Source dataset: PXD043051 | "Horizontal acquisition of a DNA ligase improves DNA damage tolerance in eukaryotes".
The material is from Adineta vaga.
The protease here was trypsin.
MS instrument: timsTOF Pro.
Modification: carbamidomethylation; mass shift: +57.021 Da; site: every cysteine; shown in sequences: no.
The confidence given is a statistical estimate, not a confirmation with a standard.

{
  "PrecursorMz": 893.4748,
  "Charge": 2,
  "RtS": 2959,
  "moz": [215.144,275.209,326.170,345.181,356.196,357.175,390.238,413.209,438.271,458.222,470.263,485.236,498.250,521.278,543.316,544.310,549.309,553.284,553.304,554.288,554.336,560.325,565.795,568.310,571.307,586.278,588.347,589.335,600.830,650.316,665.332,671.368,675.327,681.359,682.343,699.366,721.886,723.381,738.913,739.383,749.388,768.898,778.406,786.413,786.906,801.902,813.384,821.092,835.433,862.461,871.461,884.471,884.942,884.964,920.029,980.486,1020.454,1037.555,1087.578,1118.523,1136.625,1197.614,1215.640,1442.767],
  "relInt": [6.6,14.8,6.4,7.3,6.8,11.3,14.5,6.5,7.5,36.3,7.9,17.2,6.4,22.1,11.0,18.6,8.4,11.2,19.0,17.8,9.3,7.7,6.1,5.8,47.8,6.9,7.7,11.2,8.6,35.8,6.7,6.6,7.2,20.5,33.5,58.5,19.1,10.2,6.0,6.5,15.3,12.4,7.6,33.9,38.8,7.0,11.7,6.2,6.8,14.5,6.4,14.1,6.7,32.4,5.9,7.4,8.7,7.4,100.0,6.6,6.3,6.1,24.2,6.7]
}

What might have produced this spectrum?
TLENLQPQLVEMDKK
Conf.: almost certain, 99%

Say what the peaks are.
275.21 -> y2, 326.17 -> b3-H2O, 357.18 -> int(LEN), 390.24 -> y3, 438.27 -> int(PQLV), 458.22 -> b4, 470.26 -> int(LENL), 485.24 -> int(ENLQ), 521.28 -> y4, 543.32 -> a5, 553.30 -> b5-H2O, 554.29 -> b5-NH3, 571.31 -> b5, 650.32 -> y5, 671.37 -> a6, 681.36 -> b6-H2O, 682.34 -> b6-NH3, 699.37 -> b6, 721.89 -> y12²⁺, 749.39 -> y6, 778.41 -> b7-H2O, 786.41 -> y13²⁺, 862.46 -> y7, 884.47 -> parent-H2O²⁺, 884.96 -> parent-NH3²⁺, 1037.56 -> b9, 1087.58 -> y9, 1136.63 -> b10, 1197.61 -> y10-H2O, 1215.64 -> y10, 1442.77 -> y12